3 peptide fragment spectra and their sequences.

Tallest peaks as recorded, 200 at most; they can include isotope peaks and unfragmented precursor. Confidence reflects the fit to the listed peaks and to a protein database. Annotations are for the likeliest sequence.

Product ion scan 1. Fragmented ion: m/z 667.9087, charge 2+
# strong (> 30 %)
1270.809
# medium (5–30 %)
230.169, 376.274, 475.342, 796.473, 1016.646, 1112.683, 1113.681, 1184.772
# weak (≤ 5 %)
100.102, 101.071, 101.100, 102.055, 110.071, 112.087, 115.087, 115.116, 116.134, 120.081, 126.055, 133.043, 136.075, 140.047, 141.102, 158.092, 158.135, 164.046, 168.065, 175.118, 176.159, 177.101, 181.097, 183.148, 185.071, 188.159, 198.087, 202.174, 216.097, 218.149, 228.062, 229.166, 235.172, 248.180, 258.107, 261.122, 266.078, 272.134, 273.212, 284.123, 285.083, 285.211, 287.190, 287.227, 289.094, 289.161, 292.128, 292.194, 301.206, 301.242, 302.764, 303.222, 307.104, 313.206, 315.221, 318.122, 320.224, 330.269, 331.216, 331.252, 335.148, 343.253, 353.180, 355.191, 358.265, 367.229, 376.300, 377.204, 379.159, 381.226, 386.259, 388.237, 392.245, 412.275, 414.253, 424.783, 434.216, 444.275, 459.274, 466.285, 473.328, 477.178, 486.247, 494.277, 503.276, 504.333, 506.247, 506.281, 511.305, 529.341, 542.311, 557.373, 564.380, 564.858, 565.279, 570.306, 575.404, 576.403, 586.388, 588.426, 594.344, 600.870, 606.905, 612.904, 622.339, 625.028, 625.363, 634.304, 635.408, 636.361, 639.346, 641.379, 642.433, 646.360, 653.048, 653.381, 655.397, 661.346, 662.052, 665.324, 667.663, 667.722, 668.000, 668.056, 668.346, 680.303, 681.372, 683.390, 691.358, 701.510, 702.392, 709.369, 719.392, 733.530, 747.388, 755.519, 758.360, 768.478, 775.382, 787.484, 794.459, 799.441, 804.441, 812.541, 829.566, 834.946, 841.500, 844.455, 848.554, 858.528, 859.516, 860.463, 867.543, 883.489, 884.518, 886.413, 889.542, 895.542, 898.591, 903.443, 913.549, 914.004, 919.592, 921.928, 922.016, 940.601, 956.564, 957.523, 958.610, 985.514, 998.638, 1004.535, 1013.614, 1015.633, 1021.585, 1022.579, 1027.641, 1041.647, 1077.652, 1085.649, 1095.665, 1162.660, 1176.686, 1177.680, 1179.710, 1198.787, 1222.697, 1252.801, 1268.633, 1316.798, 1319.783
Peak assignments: y1 = 376.274 | y2 = 475.342 | y3 = 588.426 | y4 = 701.510 | y5 = 829.566 | y6 = 958.610 | b1 = 377.204 | b2 = 506.247 | b3 = 634.304 | b4 = 747.388 | b5 = 860.463 | y1-H2O = 358.265 | y5-NH3 = 812.541 | y6-H2O = 940.601 | b3-CH4SO = 570.306 | b4-CH4SO = 683.390 | b5-CH4SO = 796.473 | b6-CH4SO = 895.542 | a4 = 719.392 | imm(Q) = 101.071 | imm(E) = 102.055 | tag ion = 230.169
Putative IDs:
- [TMT6plex]-M[Oxidation]EQLIVK[TMT6plex] (90%)
Measured neutral mass: 1333.803 Da

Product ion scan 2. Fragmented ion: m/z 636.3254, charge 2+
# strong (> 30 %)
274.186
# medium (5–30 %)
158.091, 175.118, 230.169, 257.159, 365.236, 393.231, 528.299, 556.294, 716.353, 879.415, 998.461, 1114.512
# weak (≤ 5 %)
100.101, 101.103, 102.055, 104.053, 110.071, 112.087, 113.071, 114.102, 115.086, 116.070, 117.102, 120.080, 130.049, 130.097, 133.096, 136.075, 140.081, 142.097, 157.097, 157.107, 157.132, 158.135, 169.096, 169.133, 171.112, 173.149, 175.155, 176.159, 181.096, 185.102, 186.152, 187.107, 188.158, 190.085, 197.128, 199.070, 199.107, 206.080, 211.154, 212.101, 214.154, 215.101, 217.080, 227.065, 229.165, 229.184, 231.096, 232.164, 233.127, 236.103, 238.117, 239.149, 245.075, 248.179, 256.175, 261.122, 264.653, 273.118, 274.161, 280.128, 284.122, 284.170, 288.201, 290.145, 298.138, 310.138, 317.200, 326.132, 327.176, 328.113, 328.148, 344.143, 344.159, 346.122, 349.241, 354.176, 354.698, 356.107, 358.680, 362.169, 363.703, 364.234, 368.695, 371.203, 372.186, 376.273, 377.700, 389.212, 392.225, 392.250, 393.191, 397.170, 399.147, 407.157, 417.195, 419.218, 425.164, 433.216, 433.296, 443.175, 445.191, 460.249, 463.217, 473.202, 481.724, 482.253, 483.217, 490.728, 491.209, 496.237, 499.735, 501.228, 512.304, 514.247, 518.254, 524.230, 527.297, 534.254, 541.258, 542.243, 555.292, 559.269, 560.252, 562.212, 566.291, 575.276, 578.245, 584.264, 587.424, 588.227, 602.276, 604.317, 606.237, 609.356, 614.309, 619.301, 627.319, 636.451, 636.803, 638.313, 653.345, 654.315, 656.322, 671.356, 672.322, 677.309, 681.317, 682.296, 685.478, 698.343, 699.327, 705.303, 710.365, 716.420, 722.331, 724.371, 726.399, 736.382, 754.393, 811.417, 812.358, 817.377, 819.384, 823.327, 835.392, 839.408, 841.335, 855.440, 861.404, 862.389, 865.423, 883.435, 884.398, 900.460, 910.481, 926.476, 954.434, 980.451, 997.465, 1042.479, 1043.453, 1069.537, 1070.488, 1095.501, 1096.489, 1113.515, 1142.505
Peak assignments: y1 = 175.118 | y2 = 274.186 | y3 = 389.212 | y4 = 518.254 | y5 = 619.301 | y6 = 716.353 | y6++ = 358.680 | y7 = 879.415 | b1 = 393.231 | b2 = 556.294 | b3 = 653.345 | b4 = 754.393 | b5 = 883.435 | b6 = 998.461 | y1-H2O = 157.107 | y1-NH3 = 158.091 | y2-H2O = 256.175 | y2-NH3 = 257.159 | y3-H2O = 371.203 | y3-NH3 = 372.186 | y4-NH3 = 501.228 | y5-NH3 = 602.276 | y6-H2O = 698.343 | y6-NH3 = 699.327 | y7-H2O = 861.404 | y7-NH3 = 862.389 | b4-H2O = 736.382 | b5-H2O = 865.423 | b6-H2O = 980.451 | a1 = 365.236 | a2 = 528.299 | a4 = 726.399 | a5 = 855.440 | prec-H2O++ = 627.319 | int. PT-CO = 171.112 | int. PT-H2O = 181.096 | int. DV-CO = 187.107 | int. PT = 199.107 | int. DV = 215.101 | int. ED-CO = 217.080 | int. ED-H2O = 227.065 | int. TE = 231.096 | int. YP-CO = 233.127 | int. ED = 245.075 | int. YP = 261.122 | int. PTE-H2O = 310.138 | int. EDV-H2O = 326.132 | int. TED-H2O = 328.113 | int. PTE = 328.148 | int. EDV = 344.143 | int. YPT-H2O = 344.159 | int. TED = 346.122 | int. YPT = 362.169 | int. PTED = 443.175 | int. TEDV = 445.191 | int. YPTE = 491.209 | int. PTEDV = 542.243 | imm(E) = 102.055 | imm(R-NH3) = 112.087 | imm(Y) = 136.075 | tag ion = 230.169
Putative IDs:
- [TMT6plex]-YYPTEDVR (99%)
Measured neutral mass: 1270.636 Da

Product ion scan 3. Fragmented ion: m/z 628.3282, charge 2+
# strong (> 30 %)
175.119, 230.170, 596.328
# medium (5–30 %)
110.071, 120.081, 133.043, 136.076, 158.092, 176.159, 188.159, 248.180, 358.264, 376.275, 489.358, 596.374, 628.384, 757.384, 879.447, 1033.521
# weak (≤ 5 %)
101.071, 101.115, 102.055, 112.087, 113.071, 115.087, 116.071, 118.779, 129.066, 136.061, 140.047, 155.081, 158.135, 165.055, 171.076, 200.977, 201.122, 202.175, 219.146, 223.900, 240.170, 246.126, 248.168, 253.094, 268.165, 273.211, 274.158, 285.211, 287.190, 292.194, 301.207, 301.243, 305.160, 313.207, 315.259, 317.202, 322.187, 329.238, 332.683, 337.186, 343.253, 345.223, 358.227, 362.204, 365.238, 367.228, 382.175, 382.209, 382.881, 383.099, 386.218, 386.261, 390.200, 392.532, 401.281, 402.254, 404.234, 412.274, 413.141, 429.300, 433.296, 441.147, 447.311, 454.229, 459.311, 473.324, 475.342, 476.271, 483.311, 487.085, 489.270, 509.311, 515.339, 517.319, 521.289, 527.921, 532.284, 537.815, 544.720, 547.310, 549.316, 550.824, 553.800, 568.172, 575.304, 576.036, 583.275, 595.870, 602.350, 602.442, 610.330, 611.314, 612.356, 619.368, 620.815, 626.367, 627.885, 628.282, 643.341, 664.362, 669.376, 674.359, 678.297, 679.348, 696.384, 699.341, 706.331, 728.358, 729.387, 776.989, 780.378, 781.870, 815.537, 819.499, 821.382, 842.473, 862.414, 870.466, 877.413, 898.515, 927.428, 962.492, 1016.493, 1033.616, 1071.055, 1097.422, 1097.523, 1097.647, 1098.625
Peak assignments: y1 = 175.119 | y2 = 322.187 | y4 = 549.316 | y6 = 780.378 | y7 = 879.447 | b2 = 476.271 | b3 = 547.310 | b5 = 821.382 | y1-NH3 = 158.092 | y2-NH3 = 305.160 | y4-NH3 = 532.284 | y6-NH3++ = 382.175 | y7-NH3 = 862.414 | b2-CH4SO = 412.274 | b3-CH4SO = 483.311 | b4-CH4SO = 643.341 | b5-CH4SO = 757.384 | b6-CH4SO = 870.466 | prec-CH4SO++ = 596.328 | imm(R-NH3) = 112.087 | imm(F) = 120.081 | imm(C(cam)) = 133.043 | tag ion = 230.170
Putative IDs:
- [TMT6plex]-M[Oxidation]VAC[Carbamidomethyl]NIFR (90%)
Measured neutral mass: 1254.642 Da

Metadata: The sample under study is from Nematostella vectensis. Proteins were subjected to digestion with trypsin. Tandem mass spectra were obtained on Q Exactive.